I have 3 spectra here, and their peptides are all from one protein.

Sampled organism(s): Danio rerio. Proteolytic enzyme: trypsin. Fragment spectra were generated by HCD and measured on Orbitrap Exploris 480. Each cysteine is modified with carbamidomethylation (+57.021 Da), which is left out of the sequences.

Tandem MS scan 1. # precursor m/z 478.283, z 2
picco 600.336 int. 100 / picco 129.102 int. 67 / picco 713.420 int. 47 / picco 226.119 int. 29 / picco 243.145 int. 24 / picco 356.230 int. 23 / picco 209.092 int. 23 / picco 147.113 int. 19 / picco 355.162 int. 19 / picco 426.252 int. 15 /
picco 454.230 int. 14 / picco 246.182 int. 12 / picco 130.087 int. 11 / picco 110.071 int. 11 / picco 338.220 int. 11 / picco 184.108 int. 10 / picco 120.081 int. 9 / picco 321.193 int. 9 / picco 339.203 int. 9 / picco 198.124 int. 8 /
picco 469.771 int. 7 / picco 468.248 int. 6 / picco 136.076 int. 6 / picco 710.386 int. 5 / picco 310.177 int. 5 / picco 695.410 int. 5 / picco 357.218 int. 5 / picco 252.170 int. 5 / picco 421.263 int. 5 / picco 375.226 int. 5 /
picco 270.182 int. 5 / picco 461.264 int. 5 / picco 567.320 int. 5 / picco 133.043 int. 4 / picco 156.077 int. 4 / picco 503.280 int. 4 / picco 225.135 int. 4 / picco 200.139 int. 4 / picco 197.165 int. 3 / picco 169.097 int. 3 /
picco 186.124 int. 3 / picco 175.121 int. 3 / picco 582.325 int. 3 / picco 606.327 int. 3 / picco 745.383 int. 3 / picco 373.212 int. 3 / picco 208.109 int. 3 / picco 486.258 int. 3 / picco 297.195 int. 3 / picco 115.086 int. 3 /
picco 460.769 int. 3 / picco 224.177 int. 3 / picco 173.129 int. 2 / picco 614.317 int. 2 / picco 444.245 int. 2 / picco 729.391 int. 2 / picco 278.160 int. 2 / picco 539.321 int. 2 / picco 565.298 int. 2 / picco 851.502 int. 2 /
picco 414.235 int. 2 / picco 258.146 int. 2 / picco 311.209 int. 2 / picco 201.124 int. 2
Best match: NKLPQEVK 99%
Fragment annotation: 147.113 = y1, 246.182 = y2, 375.226 = y3, 503.280 = y4, 600.336 = y5, 713.420 = y6, 421.263 = y7++, 243.145 = b2, 356.230 = b3, 710.386 = b6, 129.102 = y1-H2O, 130.087 = y1-NH3, 486.258 = y4-NH3, 582.325 = y5-H2O, 695.410 = y6-H2O, 225.135 = b2-H2O, 226.119 = b2-NH3, 338.220 = b3-H2O, 339.203 = b3-NH3, 469.771 = precursor-NH3++, 355.162 = internal PQE, 454.230 = internal PQEV, 468.248 = internal LPQE

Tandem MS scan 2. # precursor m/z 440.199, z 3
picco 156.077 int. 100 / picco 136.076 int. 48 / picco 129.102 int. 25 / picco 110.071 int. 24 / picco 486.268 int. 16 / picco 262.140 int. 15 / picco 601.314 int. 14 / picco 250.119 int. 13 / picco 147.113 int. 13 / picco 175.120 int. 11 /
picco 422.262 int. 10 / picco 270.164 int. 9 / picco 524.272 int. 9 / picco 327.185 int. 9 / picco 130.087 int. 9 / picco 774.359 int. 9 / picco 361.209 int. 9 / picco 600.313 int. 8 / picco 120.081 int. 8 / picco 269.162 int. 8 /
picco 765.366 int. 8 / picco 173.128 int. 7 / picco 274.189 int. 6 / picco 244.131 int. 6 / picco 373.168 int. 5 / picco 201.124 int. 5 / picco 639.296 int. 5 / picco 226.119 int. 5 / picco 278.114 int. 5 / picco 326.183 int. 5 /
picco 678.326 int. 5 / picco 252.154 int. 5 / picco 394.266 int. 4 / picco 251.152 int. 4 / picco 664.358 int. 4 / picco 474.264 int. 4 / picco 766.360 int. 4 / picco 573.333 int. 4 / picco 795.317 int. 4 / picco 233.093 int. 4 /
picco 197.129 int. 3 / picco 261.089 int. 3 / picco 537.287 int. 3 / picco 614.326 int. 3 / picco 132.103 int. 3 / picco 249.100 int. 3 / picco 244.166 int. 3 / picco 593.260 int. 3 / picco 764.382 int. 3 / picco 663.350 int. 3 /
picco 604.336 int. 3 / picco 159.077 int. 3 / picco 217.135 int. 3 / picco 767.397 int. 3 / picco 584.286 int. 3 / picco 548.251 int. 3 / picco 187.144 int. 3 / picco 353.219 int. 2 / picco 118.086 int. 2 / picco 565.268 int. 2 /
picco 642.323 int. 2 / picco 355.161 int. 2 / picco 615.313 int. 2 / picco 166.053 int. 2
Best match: KDEYGSDYVDK 99%
Fragment annotation: 147.113 = y1, 262.140 = y2, 361.209 = y3, 524.272 = y4, 639.296 = y5, 244.131 = b2, 593.260 = b5, 795.317 = b7, 129.102 = y1-H2O, 130.087 = y1-NH3, 226.119 = b2-H2O, 355.161 = b3-H2O, 136.076 = imm Y

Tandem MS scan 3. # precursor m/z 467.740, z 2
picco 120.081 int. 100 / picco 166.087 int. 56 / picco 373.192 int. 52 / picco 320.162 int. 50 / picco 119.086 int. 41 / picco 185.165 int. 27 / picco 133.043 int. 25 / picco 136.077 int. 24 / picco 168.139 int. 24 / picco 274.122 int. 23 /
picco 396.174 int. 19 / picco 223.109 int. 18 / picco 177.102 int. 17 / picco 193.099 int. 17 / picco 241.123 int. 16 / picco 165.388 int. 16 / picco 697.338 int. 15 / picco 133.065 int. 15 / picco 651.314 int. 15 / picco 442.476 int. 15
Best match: VLCIEPGF 95%
Fragment annotation: 166.087 = y1, 223.109 = y2, 320.162 = y3, 373.192 = b3, 185.165 = a2, 274.122 = internal LC, 120.081 = imm F, 133.043 = imm C(cam)

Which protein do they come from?
Dehydrogenase/reductase SDR family member 9 (dhrs9, Q6PBR3).

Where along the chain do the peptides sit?
VLCIEPGF (201-208), NKLPQEVK (228-235), KDEYGSDYVDK (235-245).

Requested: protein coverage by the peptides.
8% of the sequence (26 out of 319 residues).